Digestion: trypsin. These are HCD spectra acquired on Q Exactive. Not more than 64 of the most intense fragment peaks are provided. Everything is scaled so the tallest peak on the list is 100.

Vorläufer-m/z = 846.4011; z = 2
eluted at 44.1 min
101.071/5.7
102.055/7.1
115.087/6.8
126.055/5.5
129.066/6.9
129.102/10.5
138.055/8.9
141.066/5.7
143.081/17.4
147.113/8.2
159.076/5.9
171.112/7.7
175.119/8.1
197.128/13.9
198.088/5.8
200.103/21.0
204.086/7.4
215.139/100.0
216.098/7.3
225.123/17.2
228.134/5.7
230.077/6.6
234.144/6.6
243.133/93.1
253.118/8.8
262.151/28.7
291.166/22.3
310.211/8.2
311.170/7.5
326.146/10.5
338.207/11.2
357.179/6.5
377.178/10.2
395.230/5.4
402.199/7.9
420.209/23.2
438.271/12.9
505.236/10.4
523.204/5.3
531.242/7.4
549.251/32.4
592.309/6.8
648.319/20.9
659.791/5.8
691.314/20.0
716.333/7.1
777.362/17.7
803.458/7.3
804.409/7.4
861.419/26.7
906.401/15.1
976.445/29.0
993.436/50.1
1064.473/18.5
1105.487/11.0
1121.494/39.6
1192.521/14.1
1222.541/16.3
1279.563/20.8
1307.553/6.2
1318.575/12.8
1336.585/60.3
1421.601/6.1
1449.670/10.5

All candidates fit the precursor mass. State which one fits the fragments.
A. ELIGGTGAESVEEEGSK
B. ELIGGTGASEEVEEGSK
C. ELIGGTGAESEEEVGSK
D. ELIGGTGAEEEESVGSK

(B)
Totals of matched b and y ions: 14 for A, 16 for B, 13 for C and 11 for D.

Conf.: 0.99
Peak annotations: a2 at 215.139 | b2 at 243.133 | y14 at 1336.585 | y9 at 993.436 | y11 at 1121.494 | y5 at 549.251 | y4 at 420.209 | y3 at 291.166 | y6 at 648.319 | y13 at 1279.563 | y10 at 1064.473 | y7 at 777.362 | b2-H2O at 225.123 | y12 at 1222.541 | y8 at 906.401 | y14-H2O at 1318.575 | b3-H2O at 338.207 | y15 at 1449.670 | y1-H2O at 129.102 | y1 at 147.113 | y4-H2O at 402.199 | int(IG) at 171.112 | y5-H2O at 531.242 | int(GGT) at 216.098 | y15-H2O 2+ at 716.333 | a1 at 102.055 | int(GA) at 129.066 | y2 at 234.144 | int(GT) at 159.076 | int(GGT-H2O) at 198.088 | y14-H2O 2+ at 659.791 | int(GT-H2O) at 141.066 | int(GA-CO) at 101.071 | int(IGG) at 228.134 | b4-H2O at 395.230